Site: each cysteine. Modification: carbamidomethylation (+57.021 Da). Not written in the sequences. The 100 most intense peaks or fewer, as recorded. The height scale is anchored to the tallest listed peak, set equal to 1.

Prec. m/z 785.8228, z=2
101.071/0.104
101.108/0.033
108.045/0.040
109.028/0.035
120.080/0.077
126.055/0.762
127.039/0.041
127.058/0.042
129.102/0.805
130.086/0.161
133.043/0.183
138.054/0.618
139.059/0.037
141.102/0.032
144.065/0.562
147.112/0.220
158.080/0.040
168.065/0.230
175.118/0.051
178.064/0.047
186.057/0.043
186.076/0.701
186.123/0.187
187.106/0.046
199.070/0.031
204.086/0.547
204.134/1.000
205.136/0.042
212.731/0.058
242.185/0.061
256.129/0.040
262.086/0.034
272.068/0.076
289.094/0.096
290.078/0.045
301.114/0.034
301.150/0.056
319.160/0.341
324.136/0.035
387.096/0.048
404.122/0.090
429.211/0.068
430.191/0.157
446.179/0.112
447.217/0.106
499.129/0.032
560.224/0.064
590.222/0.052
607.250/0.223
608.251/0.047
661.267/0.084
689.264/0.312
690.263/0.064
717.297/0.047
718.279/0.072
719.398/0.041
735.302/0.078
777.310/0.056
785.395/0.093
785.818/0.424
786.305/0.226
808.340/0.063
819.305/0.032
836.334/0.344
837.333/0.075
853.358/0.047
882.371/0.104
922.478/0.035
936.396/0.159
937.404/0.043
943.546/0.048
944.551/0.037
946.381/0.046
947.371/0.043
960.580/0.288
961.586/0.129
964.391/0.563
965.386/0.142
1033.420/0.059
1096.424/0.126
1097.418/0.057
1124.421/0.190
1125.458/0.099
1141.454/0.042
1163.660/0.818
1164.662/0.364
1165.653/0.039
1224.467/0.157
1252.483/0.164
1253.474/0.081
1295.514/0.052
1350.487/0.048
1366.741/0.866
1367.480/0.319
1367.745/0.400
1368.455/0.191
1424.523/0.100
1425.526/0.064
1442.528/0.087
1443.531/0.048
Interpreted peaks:
| m/z | ion |
|---|---|
| 101.071 | imm Q |
| 101.108 | imm K |
| 120.080 | imm F |
| 129.102 | y1-H2O |
| 130.086 | y1-NH3 |
| 133.043 | a1 |
| 147.112 | y1 |
| 186.123 | y2-H2O |
| 187.106 | y2-NH3 |
| 204.134 | y2 |
| 205.136 | y2+i |
| 262.086 | a2 |
| 272.068 | b2-H2O |
| 290.078 | b2 |
| 301.114 | internal QDG |
| 301.150 | y3-H2O |
| 319.160 | y3 |
| 404.122 | internal CQD |
| 429.211 | y4-H2O |
| 430.191 | y4-NH3 |
| 446.179 | b3 |
| 447.217 | y4 |
| 560.224 | b4 |
| 590.222 | y5-NH3 |
| 607.250 | y5 |
| 608.251 | y5+i |
| 661.267 | a5 |
| 689.264 | b5 |
| 690.263 | b5+i |
| 717.297 | y6-H2O |
| 718.279 | y6-NH3 |
| 735.302 | y6 |
| 777.310 | precursor-NH3(2+) |
| 785.818 | precursor(2+) |
| 808.340 | a6 |
| 819.305 | b6-NH3 |
| 836.334 | b6 |
| 837.333 | b6+i |
| 882.371 | y7 |
| 936.396 | a7 |
| 937.404 | a7+i |
| 946.381 | b7-H2O |
| 947.371 | b7-NH3 |
| 964.391 | b7 |
| 965.386 | b7+i |
| 1096.424 | a8 |
| 1124.421 | b8 |
| 1125.458 | y9 |
| 1252.483 | b9 |
| 1350.487 | b10-NH3 |
| 1424.523 | b11 |
| 1425.526 | b11+i |
Leading candidate: CERNEFQCQDGK - 0.99
Modifications: only the fixed ones; Formula: C61H95N21O24S2; Theoretical neutral mass: 1569.6300 Da; Protein match: Low-density lipoprotein receptor (LDLR, P01130); Taxon: Homo sapiens; Neutral mass: 1569.631 Da; Residues the ladder does not order: C1-E2

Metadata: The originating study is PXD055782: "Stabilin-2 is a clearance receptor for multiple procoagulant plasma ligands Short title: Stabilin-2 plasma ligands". Sample from Homo sapiens. Sample details: material: cultured cells incubated with human plasma; treatment: human plasma and biotin (TurboID proximity labeling); extract: streptavidin pull-down of biotinylated proteins. Cleavage enzyme: trypsin. Acquisition details: instrument Q Exactive, fragmentation HCD.